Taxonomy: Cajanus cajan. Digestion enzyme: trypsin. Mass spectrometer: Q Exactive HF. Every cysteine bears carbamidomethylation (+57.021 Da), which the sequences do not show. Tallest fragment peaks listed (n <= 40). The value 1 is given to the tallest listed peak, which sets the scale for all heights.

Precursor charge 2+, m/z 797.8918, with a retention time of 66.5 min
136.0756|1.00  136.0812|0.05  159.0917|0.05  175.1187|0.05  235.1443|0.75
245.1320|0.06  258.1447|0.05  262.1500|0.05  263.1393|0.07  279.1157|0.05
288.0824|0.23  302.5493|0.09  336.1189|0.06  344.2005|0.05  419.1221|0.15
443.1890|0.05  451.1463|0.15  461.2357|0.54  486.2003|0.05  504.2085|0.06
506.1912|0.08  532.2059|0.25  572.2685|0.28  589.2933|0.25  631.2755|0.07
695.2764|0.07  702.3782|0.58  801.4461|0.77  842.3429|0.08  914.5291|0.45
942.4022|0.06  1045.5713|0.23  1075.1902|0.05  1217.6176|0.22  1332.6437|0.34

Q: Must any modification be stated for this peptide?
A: No modification to report.

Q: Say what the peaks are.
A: 136.0756 -> immonium Y, 235.1443 -> a2, 245.1320 -> MI internal, 258.1447 -> y2-H2O, 263.1393 -> b2, 288.0824 -> DGD internal, 336.1189 -> YDG internal, 344.2005 -> MIV internal, 419.1221 -> DGDM internal, 443.1890 -> QGQE internal, 451.1463 -> YDGD internal, 461.2357 -> y4, 532.2059 -> b5-H2O, 572.2685 -> y5-NH3, 589.2933 -> y5, 702.3782 -> y6, 801.4461 -> y7, 914.5291 -> y8, 1045.5713 -> y9, 1217.6176 -> y11, 1332.6437 -> y12

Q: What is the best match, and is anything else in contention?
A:
1. VYDGDMIVLQGQEK - 99%

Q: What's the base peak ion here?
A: m/z 136.0756 corresponds to immonium Y, i.e. the immonium ion of tyrosine.